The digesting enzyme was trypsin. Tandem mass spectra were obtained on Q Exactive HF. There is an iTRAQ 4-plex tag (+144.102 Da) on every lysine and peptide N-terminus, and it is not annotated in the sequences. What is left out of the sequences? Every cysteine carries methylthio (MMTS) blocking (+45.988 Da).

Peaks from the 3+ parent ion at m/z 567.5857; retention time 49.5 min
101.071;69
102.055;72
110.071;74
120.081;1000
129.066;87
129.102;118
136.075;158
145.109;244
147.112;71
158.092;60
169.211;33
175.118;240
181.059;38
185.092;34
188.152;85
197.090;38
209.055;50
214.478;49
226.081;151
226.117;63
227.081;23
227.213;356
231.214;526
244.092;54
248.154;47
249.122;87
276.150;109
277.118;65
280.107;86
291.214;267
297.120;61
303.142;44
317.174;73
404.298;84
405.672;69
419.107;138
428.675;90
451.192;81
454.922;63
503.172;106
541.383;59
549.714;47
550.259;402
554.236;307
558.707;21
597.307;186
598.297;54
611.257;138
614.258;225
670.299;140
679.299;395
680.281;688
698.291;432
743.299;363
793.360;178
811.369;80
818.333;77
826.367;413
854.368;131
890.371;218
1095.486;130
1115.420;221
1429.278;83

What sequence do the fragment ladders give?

The precursor's neutral mass is 1699.735 Da, given m/z 567.5857 and charge 3+.

From a start of water plus a proton (19.018), the y ions read from the C-terminal end:
y1 175.118: +156.100 = R
y3 451.192: +276.074 = a mass that would fit E + M(+15.99)
y4 614.258: +163.066 = Y
y5 743.299: +129.041 = E
y6 890.371: +147.072 = F
MH+ - last y ion: 810.37 = an unread stretch

The b ions, taken from the N-terminus, build up from a proton (1.007):
b1 276.150: +275.143 = M with the terminal +144.10
b3 554.236: +278.086 = a mass that would fit D + Y, or M + M(+15.99)
b4 611.257: +57.021 = G
b5 698.291: +87.034 = S
b6 811.369: +113.078 = L/I

Partial sequence: M[278.086 Da]GSLFEY[276.074 Da]R. Leu and Ile weigh the same, so both are written L.

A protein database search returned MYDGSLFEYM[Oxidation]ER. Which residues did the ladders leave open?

Gap 278.086 -> YD (278.090)
Gap 276.074 -> M[Oxidation]E (276.078)
Calculated mass 1699.734 Da; observed 1699.735 Da.

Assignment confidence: 99%
Fragment assignments: immonium E = 102.055; immonium F = 120.081; immonium Y = 136.075; intact tag = 145.109; y1-NH3 = 158.092; y1 = 175.118; a1 = 248.154; internal-FE-CO = 249.122; b1 = 276.150; internal-FE = 277.118; y3 = 451.192; y4-CH4SO = 550.259; b3 = 554.236; b4 = 611.257; y4 = 614.258; a5 = 670.299; y5-CH4SO = 679.299; b5-H2O = 680.281; b5 = 698.291; y5 = 743.299; b6-H2O = 793.360; b6 = 811.369; y6-CH4SO = 826.367; y6 = 890.371